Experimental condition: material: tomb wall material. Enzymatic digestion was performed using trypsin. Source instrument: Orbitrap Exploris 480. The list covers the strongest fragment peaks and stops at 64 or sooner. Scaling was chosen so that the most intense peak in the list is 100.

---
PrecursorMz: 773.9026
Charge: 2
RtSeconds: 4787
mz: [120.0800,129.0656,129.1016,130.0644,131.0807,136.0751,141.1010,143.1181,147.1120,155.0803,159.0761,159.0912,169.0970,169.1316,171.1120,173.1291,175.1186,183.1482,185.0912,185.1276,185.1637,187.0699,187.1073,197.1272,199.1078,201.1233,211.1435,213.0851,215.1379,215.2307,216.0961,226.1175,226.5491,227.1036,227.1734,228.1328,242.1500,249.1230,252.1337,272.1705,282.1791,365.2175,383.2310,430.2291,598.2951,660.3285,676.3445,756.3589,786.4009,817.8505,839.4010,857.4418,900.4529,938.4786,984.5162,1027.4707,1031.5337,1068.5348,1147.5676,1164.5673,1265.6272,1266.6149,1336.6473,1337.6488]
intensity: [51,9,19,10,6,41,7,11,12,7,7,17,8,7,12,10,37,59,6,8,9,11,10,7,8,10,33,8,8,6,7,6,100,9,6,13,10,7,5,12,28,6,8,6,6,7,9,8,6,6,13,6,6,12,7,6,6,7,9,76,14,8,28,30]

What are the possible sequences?
PIATPEVYAEMLGR 99%

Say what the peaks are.
Y immonium 136.0751, int. LG-28 143.1181, int. LG 171.1120, y1 175.1186, a2 183.1482, int. IA 185.1276, int. TP 199.1078, b2 211.1435, int. PE 227.1036, b3 282.1791, b4-18 365.2175, b4 383.2310, y12-17^2 660.3285, y6 676.3445, y7 839.4010, y8 938.4786, y10-17 1147.5676, y10 1164.5673, y11 1265.6272, y12 1336.6473, y12 M+1 1337.6488

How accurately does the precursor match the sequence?
Against the calculated m/z of 773.9003, the error is +2.9 ppm.

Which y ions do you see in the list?
y1, y6, y7, y8, y10, y11 and y12.

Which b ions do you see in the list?
b2, b3 and b4.

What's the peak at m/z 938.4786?
m/z 938.4786: y8, the last 8 residues (VYAEMLGR), charge 1+.